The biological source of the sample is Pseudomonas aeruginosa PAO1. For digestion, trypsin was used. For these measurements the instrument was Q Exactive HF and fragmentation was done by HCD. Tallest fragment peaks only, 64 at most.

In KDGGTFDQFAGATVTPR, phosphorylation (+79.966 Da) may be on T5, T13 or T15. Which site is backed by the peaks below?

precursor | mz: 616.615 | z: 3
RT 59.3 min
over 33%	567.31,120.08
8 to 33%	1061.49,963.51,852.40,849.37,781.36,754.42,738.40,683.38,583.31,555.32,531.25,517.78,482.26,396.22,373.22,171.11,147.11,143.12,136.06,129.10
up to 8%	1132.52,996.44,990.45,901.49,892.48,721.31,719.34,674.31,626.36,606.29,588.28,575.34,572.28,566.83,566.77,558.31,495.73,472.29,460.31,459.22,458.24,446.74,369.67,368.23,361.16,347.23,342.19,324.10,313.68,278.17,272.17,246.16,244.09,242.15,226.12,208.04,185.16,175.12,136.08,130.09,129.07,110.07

Looking at y3+ at 373.22 and y4+ at 472.29, the match is with T13, not with T15. There is a fit between y7+ at 781.36, b8+ at 849.37 and y8+ at 852.40 and T13, and none between y7+ at 781.36, b8+ at 849.37 and y8+ at 852.40 and T5. The modification is assigned to T13: KDGGTFDQFAGAT[+79.9663]VTPR.

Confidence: 99%
Annotation: 120.08 immonium F | 175.12 y1+ | 226.12 b2-H2O+ | 272.17 y2+ | 278.17 y5-H3PO4++ | 313.68 y6-H3PO4++ | 342.19 y7-H3PO4++ | 361.16 b7++ | 373.22 y3+ | 459.22 b5+ | 472.29 y4+ | 555.32 y5-H3PO4+ | 588.28 b6-H2O+ | 606.29 b6+ | 626.36 y6-H3PO4+ | 683.38 y7-H3PO4+ | 721.31 b7+ | 754.42 y8-H3PO4+ | 781.36 y7+ | 849.37 b8+ | 852.40 y8+ | 901.49 y9-H3PO4+ | 996.44 b9+